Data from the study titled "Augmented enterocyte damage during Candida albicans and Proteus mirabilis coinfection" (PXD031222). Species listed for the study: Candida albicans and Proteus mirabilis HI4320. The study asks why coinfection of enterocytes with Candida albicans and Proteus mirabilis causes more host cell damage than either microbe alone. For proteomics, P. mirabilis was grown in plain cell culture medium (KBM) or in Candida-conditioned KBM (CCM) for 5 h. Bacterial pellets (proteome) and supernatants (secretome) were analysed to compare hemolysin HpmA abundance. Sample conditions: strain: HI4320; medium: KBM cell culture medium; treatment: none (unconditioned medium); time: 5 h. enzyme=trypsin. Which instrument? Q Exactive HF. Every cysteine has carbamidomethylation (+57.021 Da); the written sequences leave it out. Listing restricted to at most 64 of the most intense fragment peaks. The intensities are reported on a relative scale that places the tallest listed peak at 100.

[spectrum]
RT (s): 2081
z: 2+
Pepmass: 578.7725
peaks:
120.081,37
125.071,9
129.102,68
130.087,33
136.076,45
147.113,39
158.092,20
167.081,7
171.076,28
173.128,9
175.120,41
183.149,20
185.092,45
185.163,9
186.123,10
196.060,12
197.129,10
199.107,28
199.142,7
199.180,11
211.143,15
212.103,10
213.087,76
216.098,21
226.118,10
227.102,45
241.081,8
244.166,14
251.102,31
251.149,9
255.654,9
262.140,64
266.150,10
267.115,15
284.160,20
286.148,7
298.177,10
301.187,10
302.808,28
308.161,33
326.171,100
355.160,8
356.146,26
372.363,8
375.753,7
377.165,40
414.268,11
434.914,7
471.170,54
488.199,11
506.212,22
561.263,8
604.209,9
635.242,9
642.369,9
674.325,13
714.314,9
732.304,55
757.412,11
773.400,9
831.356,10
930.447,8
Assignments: 129.102: y1-H2O+, 130.087: y1-NH3+, 147.113: y1+, 185.092: a2+, 213.087: b2+, 262.140: y2+, 298.177: a3+, 308.161: b3-H2O+, 326.171: b3+, 356.146: internal PEE, 377.165: y3+, 471.170: internal PEEN(+0.98), 488.199: y4-H2O+, 506.212: y4+, 732.304: y6+
Candidate peptides:
- DPLVPEEN(+0.98)DK: 0.99
Modifications: deamidation on N8; Calculated mass: 1155.5295 Da; Error: +0.8 ppm; Intensity explained: 49%; Bonds covered: 7 of 9; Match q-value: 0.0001; Species: Proteus mirabilis